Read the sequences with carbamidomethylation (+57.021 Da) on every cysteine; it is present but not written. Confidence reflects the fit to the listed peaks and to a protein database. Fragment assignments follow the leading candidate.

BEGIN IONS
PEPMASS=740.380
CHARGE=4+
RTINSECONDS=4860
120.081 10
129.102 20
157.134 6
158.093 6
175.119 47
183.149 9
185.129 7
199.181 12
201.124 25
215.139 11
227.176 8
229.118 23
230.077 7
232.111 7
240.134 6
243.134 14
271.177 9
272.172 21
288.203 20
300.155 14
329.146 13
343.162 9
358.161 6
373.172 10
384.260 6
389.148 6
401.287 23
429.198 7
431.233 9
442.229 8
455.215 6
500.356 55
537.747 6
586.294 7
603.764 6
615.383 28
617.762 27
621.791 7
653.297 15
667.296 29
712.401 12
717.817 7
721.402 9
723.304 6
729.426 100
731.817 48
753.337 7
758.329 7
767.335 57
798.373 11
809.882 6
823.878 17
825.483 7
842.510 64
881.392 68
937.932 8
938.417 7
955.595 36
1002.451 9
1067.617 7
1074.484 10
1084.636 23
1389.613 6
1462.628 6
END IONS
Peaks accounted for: 175.119 -> y1 +R; 288.203 -> y2 +L; 401.287 -> y3 +L; 500.356 -> y4 +V; 615.383 -> y5 +D; 729.426 -> y6 +N; 842.510 -> y7 +L; 955.595 -> y8 +L; 1084.636 -> y9 +E; 373.172 -> b3 +KED; 586.294 -> b5 +GR; 798.373 -> b7 +PD; 1074.484 -> b9 +FE; 537.747 -> b9++; 617.762 -> b10++ +C; 667.296 -> b11++ +V; 1462.628 -> b12 +E; 731.817 -> b12++; 767.335 -> b13++ +A; 823.878 -> b14++ +L; 881.392 -> b15++ +D; 937.932 -> b16++ +I; 1002.451 -> b17++ +E; 158.093 -> y1-NH3; 271.177 -> y2-NH3; 384.260 -> y3-NH3; 712.401 -> y6-NH3; 825.483 -> y7-NH3; 1067.617 -> y9-NH3; 240.134 -> b2-H2O; 723.304 -> b12-NH3++; 758.329 -> b13-H2O++; 157.134 -> internal AL-CO; 185.129 -> internal AL; 199.181 -> internal LL-CO; 201.124 -> internal VE-CO; 215.139 -> internal IE-CO; 227.176 -> internal LL; 229.118 -> internal VE; 230.077 -> internal ND; 243.134 -> internal IE; 300.155 -> internal VEA; 329.146 -> internal NDV; 343.162 -> internal LND; 358.161 -> internal DIE; 389.148 -> internal ECV; 429.198 -> internal EALD; 442.229 -> internal LNDV; 120.081 -> imm F
Interpretation: KEDGRPDFECVEALDIELLNDVLLR, 99%
Modified residues: only the fixed ones | Theoretical neutral mass: 2957.4804 Da | Bonds covered: 19 of 24 | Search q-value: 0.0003 | Source protein: Phosphoribulokinase/uridine kinase family protein (TDE_2289, Q73KC9) | Position in protein: 333-357 | Species: Treponema denticola | Measured neutral mass: 2957.491 Da

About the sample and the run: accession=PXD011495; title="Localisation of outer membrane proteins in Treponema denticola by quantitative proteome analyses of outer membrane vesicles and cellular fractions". This one is from Treponema denticola ATCC 35405. The proteins were cleaved with trypsin. The instrument was Q Exactive, and the fragmentation method was HCD.